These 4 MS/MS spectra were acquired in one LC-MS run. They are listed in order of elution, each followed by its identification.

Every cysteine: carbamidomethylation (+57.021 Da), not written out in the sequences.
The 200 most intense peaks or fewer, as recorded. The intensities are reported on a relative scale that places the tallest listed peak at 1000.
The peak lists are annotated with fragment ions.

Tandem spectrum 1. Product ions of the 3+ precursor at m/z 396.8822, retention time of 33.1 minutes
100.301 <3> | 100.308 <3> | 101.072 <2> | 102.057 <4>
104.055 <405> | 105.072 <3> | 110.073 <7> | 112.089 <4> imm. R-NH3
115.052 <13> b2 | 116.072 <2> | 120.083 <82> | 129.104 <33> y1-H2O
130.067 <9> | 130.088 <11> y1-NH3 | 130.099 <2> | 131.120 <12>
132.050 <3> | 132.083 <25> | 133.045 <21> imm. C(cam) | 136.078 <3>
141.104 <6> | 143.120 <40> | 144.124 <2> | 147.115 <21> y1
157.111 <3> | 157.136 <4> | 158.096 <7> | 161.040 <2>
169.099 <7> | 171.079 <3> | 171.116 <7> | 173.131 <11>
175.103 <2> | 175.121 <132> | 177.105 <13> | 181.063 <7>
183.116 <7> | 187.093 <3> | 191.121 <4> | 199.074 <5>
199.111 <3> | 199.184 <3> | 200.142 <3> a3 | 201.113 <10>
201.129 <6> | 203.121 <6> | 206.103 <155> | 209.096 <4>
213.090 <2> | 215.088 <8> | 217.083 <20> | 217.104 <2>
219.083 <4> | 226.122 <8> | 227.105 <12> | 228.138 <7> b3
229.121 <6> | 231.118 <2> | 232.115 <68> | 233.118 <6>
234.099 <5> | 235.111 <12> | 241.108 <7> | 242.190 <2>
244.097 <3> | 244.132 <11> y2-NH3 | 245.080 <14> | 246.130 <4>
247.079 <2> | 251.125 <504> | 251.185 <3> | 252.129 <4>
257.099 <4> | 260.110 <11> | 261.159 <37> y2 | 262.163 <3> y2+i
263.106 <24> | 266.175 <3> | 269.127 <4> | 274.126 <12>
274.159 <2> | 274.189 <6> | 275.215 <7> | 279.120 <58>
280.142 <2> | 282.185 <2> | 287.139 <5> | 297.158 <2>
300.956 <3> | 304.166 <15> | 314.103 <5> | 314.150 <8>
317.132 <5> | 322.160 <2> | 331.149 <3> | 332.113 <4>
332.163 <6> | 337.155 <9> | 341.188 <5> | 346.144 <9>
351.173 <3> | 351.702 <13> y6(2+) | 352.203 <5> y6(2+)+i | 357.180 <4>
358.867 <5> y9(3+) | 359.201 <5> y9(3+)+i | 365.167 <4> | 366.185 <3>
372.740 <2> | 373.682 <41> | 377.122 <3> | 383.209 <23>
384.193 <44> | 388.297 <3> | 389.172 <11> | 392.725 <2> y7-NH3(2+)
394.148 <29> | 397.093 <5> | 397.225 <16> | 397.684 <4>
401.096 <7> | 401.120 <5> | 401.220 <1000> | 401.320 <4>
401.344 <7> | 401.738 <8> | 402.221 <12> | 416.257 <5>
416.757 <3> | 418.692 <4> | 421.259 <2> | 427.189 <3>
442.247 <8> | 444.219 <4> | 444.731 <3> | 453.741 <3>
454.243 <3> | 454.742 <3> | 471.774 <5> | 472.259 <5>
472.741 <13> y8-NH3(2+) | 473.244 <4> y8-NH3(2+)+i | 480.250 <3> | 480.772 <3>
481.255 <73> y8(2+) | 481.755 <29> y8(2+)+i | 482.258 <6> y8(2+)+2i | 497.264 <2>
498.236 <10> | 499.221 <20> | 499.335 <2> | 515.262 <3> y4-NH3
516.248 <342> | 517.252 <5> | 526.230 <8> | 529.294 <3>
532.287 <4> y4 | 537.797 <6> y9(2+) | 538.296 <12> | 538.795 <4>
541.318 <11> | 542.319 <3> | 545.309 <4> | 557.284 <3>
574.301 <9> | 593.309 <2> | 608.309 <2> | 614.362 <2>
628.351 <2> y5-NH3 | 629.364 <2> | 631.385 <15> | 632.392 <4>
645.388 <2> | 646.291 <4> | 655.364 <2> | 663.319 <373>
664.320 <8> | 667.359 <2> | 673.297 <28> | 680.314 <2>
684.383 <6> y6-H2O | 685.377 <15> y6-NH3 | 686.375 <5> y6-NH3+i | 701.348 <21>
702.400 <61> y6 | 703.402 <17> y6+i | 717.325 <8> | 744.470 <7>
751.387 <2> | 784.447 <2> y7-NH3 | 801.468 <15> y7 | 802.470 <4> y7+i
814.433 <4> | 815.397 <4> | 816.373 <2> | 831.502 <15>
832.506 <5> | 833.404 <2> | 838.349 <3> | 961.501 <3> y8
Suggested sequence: GGLCVGIRDNK
Match confidence: 0.90
Alternatives: none in contention
Modifications: only the fixed ones
Bonds covered: 7 of 10
Likely also present: IDESIDQIKK/3 at m/z 396.89, with b2 229.121, y3 388.297, y5 631.385, y6 744.470, y7 831.502

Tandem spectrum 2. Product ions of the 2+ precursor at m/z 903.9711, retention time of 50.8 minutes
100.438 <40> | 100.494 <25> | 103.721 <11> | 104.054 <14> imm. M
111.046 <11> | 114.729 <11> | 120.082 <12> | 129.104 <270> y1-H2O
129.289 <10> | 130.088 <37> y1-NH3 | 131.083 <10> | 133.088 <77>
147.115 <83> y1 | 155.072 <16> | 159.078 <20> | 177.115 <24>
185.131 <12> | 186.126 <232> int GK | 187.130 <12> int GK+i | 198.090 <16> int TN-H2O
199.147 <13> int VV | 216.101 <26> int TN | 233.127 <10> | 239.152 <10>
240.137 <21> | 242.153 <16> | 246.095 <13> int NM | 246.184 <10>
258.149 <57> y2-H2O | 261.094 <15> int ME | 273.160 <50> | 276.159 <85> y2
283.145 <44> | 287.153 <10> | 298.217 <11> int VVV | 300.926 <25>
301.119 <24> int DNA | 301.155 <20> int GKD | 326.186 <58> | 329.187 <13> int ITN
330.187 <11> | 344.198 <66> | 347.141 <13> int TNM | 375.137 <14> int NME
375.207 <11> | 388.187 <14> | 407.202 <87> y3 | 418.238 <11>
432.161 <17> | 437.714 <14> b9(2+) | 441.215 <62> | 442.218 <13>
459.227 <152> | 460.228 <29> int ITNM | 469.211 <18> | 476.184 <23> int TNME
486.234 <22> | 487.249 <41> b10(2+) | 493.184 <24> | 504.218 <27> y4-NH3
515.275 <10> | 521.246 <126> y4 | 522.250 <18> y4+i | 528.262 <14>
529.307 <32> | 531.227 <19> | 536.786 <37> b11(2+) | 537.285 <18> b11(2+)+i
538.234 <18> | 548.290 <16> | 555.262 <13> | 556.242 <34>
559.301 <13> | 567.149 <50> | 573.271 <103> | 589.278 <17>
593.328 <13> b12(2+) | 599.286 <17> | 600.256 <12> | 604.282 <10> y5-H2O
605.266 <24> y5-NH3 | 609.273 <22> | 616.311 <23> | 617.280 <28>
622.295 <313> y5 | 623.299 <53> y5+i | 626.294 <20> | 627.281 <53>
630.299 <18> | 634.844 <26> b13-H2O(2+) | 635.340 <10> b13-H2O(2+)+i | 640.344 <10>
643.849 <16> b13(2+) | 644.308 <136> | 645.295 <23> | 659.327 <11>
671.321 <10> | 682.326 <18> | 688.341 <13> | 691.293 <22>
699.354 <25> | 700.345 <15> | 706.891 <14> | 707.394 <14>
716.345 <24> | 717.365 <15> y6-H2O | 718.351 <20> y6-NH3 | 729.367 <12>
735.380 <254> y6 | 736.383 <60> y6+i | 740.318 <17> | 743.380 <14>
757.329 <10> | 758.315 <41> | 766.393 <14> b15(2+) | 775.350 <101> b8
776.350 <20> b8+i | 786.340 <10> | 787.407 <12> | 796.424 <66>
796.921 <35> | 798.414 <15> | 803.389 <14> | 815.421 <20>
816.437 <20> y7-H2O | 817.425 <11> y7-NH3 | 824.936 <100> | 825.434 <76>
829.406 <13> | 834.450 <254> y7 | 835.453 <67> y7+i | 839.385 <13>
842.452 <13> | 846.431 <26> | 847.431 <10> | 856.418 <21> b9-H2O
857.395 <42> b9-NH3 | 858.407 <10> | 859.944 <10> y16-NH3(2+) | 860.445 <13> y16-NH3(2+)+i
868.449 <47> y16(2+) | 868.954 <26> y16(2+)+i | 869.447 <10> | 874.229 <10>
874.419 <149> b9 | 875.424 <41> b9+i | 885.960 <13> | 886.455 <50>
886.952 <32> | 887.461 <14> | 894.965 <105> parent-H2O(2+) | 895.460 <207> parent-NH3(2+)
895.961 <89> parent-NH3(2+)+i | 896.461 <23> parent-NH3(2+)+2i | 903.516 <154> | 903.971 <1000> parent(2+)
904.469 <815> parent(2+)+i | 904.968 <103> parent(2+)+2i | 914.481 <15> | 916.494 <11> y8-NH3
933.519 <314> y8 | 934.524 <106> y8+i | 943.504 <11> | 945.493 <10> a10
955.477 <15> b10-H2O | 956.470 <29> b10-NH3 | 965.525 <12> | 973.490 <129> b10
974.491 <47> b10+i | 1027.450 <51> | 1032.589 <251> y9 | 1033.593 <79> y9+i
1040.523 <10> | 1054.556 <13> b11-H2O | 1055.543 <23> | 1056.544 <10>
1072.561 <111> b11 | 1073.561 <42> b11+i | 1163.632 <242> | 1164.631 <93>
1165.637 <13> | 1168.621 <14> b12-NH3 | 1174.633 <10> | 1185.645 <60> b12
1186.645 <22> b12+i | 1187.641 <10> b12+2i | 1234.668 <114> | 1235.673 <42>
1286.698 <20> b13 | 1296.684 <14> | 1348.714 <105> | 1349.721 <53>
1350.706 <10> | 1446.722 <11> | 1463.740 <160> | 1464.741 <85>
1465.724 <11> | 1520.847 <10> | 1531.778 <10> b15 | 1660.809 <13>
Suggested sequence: AAGKDNAM[Oxidation]VVVITNMEK
Match confidence: 0.99
Alternatives: none in contention
Modifications: oxidation on M8
Bonds covered: 10 of 16
Protein match: PTS N-acetylglucosamine transporter subunit IIABC (CKN69_05690, A0A5E9H5C4)
Protein's organism: Carnobacterium divergens

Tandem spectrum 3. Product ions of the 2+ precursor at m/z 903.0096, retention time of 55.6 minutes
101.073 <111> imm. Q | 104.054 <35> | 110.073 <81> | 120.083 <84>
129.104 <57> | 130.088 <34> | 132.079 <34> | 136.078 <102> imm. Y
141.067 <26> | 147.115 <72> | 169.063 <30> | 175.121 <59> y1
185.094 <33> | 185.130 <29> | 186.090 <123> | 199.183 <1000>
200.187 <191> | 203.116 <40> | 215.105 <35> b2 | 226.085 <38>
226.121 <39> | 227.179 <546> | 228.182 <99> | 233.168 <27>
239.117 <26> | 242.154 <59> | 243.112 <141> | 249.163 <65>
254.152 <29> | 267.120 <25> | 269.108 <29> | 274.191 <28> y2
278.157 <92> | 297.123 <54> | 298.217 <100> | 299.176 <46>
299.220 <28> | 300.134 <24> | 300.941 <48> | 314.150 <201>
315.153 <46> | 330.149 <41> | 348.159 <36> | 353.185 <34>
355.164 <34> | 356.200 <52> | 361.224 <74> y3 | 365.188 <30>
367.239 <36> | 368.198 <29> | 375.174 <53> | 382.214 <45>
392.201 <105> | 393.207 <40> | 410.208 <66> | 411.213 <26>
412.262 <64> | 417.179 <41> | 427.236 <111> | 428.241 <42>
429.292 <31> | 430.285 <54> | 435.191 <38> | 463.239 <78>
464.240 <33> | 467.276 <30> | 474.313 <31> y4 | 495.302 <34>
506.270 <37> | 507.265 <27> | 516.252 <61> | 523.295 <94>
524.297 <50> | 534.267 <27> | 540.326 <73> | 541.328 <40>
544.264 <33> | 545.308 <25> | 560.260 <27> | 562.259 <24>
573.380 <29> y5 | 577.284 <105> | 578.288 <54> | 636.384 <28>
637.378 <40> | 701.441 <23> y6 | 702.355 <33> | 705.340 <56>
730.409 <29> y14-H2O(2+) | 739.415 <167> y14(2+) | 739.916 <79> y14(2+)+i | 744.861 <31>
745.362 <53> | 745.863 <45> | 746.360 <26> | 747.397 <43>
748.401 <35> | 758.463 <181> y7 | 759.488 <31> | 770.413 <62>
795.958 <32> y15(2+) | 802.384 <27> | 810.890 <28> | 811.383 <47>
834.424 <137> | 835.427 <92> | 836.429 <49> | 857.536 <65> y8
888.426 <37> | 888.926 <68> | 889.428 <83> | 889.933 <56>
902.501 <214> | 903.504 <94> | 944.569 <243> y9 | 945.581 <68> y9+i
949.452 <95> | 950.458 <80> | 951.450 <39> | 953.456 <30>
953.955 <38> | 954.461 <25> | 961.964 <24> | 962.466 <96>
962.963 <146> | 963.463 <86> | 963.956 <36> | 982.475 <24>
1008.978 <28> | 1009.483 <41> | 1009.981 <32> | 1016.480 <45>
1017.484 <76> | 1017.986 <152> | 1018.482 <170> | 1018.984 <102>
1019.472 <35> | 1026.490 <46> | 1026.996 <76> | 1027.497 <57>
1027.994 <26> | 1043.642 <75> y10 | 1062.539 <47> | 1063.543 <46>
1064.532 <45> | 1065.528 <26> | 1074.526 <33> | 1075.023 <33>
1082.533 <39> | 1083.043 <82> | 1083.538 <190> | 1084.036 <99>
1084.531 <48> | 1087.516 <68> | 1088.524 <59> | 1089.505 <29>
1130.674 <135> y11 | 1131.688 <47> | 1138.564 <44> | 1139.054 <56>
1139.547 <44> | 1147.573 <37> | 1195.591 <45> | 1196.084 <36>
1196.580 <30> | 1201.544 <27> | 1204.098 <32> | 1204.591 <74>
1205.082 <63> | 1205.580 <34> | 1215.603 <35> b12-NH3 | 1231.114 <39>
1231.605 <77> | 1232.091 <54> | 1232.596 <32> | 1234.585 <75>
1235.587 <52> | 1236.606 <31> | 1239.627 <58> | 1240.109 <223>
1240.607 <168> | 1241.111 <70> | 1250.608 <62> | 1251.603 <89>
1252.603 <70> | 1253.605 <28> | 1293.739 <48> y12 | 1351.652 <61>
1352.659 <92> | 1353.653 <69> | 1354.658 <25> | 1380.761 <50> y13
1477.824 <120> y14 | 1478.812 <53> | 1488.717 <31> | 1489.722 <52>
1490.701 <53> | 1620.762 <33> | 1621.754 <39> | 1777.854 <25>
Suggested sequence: VDIPSYSVSVGQVISVR
Match confidence: 0.90
Alternatives: none in contention
Modifications: none
Bonds covered: 15 of 16
Protein match: Small ribosomal subunit protein uS4 (rpsD, A0AAW8R8L7)
Protein's organism: Carnobacterium divergens

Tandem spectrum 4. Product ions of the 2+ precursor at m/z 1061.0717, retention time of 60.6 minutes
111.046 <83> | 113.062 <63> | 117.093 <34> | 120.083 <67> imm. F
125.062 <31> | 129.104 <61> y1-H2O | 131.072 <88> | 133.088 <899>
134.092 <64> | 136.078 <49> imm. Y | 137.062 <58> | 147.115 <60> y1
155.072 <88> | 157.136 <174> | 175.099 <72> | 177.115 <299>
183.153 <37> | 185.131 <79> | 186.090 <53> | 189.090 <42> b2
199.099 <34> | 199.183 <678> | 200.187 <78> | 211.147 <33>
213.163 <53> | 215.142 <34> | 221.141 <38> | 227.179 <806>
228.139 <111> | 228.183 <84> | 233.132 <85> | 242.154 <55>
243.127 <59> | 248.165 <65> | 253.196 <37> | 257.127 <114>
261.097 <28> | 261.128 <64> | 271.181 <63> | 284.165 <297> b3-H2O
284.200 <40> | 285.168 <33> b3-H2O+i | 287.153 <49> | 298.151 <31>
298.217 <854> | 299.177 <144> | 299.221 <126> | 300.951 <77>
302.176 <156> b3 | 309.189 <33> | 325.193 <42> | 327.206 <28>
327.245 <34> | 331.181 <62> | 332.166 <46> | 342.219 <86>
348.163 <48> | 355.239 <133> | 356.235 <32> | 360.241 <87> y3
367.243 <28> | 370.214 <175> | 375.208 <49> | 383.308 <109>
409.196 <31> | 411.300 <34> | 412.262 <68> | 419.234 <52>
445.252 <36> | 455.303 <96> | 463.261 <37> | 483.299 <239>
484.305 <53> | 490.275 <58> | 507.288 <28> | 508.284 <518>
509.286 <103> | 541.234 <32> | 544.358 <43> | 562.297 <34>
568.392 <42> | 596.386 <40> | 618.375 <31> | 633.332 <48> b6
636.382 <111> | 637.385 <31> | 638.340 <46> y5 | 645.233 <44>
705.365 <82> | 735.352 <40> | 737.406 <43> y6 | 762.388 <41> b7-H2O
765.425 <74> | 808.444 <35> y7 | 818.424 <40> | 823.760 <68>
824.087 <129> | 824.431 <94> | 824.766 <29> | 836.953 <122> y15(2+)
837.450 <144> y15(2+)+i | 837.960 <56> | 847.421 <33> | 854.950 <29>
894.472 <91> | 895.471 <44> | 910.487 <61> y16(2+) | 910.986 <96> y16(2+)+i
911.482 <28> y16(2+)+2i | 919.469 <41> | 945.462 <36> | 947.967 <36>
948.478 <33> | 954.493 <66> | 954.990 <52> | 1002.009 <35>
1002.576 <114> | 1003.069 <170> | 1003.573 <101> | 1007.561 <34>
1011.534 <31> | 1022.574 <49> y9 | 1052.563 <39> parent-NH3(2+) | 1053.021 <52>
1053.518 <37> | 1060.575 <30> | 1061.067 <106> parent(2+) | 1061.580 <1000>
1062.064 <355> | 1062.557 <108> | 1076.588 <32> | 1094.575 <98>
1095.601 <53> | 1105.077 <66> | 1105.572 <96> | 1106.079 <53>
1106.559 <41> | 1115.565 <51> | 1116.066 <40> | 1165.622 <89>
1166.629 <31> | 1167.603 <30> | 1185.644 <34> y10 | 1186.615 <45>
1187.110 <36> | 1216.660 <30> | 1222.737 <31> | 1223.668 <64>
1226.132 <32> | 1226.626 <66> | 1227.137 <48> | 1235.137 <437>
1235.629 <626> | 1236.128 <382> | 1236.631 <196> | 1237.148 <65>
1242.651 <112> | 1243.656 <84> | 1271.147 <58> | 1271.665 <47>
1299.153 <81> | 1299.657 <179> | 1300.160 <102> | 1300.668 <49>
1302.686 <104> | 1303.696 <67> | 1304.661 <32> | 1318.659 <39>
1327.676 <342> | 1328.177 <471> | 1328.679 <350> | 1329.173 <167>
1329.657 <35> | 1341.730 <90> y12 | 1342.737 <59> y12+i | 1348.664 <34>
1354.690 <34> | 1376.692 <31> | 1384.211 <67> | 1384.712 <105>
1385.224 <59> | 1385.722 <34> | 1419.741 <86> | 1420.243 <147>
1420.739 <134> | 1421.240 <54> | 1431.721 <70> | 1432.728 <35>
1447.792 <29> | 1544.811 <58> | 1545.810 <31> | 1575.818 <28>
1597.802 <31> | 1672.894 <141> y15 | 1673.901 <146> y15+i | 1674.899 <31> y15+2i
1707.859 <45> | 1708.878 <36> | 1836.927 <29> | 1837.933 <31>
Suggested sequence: STIFPSFVGYTIAVYDGRK
Match confidence: 0.90
Alternatives: none in contention
Modifications: none
Bonds covered: 12 of 18

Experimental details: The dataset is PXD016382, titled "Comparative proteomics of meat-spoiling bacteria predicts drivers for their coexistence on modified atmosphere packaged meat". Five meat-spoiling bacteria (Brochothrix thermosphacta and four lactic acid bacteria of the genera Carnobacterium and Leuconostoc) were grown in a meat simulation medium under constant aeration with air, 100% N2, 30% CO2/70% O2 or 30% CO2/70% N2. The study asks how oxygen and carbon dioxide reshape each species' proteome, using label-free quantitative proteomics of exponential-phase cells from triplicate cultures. Cleaved with trypsin. Instrument: Q Exactive HF-X, HCD.